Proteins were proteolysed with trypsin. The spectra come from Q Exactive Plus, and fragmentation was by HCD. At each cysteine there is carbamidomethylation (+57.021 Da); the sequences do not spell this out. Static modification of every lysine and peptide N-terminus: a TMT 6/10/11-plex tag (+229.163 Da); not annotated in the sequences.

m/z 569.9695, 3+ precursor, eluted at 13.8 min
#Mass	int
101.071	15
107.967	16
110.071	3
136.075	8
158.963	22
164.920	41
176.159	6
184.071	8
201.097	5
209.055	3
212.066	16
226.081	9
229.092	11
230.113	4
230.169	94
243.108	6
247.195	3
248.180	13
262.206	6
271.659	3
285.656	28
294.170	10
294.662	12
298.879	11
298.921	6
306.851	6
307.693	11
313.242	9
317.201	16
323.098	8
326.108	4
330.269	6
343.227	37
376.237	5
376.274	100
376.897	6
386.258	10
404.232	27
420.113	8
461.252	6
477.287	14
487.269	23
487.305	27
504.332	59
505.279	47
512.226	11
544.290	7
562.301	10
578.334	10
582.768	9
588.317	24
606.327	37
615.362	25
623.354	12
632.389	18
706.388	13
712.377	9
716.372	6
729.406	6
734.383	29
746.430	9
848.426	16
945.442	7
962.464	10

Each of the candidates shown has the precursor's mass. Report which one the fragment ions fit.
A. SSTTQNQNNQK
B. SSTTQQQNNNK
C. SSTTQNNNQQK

C. In terms of matched b and y ions, the counts are 8 for A, 6 for B and 11 for C.

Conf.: almost certain
Explained peaks: 101.071 (imm Q); 201.097 (NN-CO internal); 229.092 (NN internal); 230.113 (TQ internal); 230.169 (tag ion); 243.108 (QN internal); 317.201 (b1); 376.237 (a2); 376.274 (y1); 404.232 (b2); 477.287 (a3); 487.269 (b3-H2O); 487.305 (y2-NH3); 504.332 (y2); 505.279 (b3); 578.334 (a4); 588.317 (b4-H2O); 606.327 (b4); 615.362 (y3-NH3); 632.389 (y3); 706.388 (a5); 716.372 (b5-H2O); 729.406 (y4-NH3); 734.383 (b5); 746.430 (y4); 848.426 (b6); 945.442 (b7-NH3); 962.464 (b7)